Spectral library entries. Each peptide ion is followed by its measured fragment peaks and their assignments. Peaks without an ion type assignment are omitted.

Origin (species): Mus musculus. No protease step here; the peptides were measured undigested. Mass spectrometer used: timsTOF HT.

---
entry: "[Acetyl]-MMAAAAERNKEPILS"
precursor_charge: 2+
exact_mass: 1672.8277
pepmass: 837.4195
peakList:
- [305.095, 0.203, "b2"]
- [376.134, 0.318, "b3"]
- [429.270, 0.923, "y4"]
- [447.171, 0.611, "b4"]
- [614.279, 0.197, "b11-H2O(2+)"]
- [784.900, 0.753, "b14(2+)"]
- [785.406, 1.000, "b14(2+)+i"]
- [828.420, 0.186, "p-H2O(2+)"]
- [874.386, 0.318, "b8"]
- [988.445, 0.200, "b9"]
- [1245.569, 0.323, "b11"]
ID confidence: very strong

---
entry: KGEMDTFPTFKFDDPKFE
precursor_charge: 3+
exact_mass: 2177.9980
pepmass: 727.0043
peakList:
- [446.205, 0.052, "b4"]
- [513.259, 0.043, "y8(2+)"]
- [513.759, 0.050, "y8(2+)+i"]
- [520.278, 1.000, "y4"]
- [561.232, 0.096, "b5"]
- [568.756, 0.074, "b10-H2O(2+)"]
- [662.280, 0.097, "b6"]
- [721.334, 0.086, "p-NH3(3+)"]
- [809.352, 0.184, "b7"]
- [830.375, 0.832, "b14(2+)"]
- [897.399, 0.081, "y7"]
- [942.951, 0.229, "b16(2+)"]
- [1025.959, 0.078, "y17(2+)"]
- [1026.467, 0.120, "y17(2+)+i"]
ID confidence: very strong

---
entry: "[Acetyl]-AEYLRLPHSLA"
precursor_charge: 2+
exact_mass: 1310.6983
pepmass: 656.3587
peakList:
- [235.118, 0.064, "internal PH"]
- [243.095, 0.083, "b2"]
- [322.151, 0.043, "internal PHS"]
- [338.175, 0.139, "b5(2+)"]
- [378.165, 0.082, "a3"]
- [394.718, 0.043, "b6(2+)"]
- [406.161, 0.125, "b3"]
- [427.230, 0.117, "y4"]
- [433.257, 0.069, "internal YLR"]
- [506.274, 0.061, "y5-H2O"]
- [511.776, 0.855, "b8(2+)"]
- [524.285, 0.276, "y5"]
- [535.313, 0.152, "y9(2+)"]
- [546.285, 0.664, "b9-H2O(2+)"]
- [555.291, 1.000, "b9(2+)"]
- [590.829, 0.044, "y10-H2O(2+)"]
- [599.831, 0.084, "y10(2+)"]
- [600.334, 0.119, "y10(2+)+i"]
- [602.827, 0.208, "b10-H2O(2+)"]
- [611.835, 0.191, "b10(2+)"]
- [637.368, 0.103, "y6"]
- [647.352, 0.439, "p-H2O(2+)"]
- [675.348, 0.531, "b5"]
- [760.435, 0.195, "a6"]
- [788.432, 0.834, "b6"]
- [793.470, 0.177, "y7"]
- [885.480, 0.155, "b7"]
- [906.554, 0.169, "y8"]
- [1022.541, 0.199, "b8"]
- [1069.617, 0.083, "y9"]
ID confidence: very strong